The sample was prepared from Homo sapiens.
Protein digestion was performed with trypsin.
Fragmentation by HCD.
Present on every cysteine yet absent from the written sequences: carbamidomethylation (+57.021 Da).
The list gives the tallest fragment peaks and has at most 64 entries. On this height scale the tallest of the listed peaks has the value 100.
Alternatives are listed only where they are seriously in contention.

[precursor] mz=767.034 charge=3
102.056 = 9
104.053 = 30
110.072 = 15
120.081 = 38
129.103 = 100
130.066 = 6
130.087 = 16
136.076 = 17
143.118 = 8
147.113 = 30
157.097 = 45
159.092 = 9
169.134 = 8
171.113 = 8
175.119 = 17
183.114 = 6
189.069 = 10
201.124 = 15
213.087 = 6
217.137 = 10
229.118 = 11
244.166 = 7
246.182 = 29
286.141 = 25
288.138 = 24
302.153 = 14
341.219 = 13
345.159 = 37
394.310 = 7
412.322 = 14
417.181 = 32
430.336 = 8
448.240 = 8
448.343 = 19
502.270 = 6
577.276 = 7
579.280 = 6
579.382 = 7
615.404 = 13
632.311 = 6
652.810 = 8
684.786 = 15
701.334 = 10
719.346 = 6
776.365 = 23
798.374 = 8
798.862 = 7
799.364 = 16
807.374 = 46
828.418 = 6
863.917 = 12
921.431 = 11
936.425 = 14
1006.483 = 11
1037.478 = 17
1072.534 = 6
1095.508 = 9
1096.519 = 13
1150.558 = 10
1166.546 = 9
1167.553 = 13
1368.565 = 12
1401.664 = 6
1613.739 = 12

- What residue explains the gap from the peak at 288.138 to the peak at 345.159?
  A difference of 57.021 is observed; it matches glycine (G), residue mass 57.021.

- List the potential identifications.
  (carb)-IMGLDLPDGGHLTHGYMSDVK
Conf.: 99%
Next best: none close

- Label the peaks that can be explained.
  147.113 is y1; 246.182 is y2; 448.240 is y4; 579.280 is y5; 799.364 is y7; 936.425 is y8; 1037.478 is y9; 1150.558 is y10; 1401.664 is y13; 701.334 is y13^2; 1613.739 is y15; 807.374 is y15^2; 863.917 is y16^2; 921.431 is y17^2; 1006.483 is y19^2; 157.097 is b1; 288.138 is b2; 345.159 is b3; 130.087 is y1-NH3; 798.374 is y15-H2O^2; 798.862 is y15-NH3^2; 129.103 is a1; 143.118 is GL-CO internal; 171.113 is GL internal; 189.069 is MG internal; 201.124 is LD-CO internal; 213.087 is PD internal; 229.118 is LD internal; 286.141 is GLD internal; 302.153 is MGL internal; 417.181 is MGLD internal; 577.276 is PDGGHL internal; 104.053 is imm. M; 110.072 is imm. H; 136.076 is imm. Y